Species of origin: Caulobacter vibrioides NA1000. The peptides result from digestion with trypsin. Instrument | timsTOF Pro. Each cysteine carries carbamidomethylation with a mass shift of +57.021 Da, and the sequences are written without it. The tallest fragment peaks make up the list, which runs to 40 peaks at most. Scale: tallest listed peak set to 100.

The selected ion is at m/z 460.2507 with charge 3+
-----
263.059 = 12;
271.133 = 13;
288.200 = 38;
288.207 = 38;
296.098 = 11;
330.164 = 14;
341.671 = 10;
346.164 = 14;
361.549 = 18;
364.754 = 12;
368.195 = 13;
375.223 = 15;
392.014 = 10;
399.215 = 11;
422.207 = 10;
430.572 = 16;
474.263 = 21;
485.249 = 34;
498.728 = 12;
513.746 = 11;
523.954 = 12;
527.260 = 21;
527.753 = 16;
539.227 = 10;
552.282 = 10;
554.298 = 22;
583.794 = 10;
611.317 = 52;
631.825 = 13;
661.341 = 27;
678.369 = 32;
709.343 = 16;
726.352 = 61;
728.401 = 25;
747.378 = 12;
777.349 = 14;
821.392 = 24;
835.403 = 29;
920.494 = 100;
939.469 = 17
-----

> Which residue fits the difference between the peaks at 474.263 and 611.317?
The two peaks differ by 137.054; this matches histidine (H), residue mass 137.059.

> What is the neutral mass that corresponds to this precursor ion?
The neutral mass is 1377.730 Da, from (m/z − 1.00728) × 3.

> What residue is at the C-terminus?
R, that is, arginine.

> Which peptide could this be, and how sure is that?
1) VLLNNVDHADLR - very strong, 99%

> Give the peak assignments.
y2: 288.200
y4: 474.263
y9++: 527.260
y10++: 583.794
y5: 611.317
y11-NH3++: 631.825
y6: 726.352
y8: 939.469

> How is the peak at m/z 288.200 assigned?
The ion observed at m/z 288.200 is y2. It represents the last 2 residues (LR), charge 1+.

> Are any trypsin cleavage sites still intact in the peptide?
There are none.

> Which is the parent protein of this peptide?
SapC family protein (CCNA_01052, A0A0H3C718), residues 4 to 15.

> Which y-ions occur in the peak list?
y2, y4, y5, y6, y8, y9 and y10.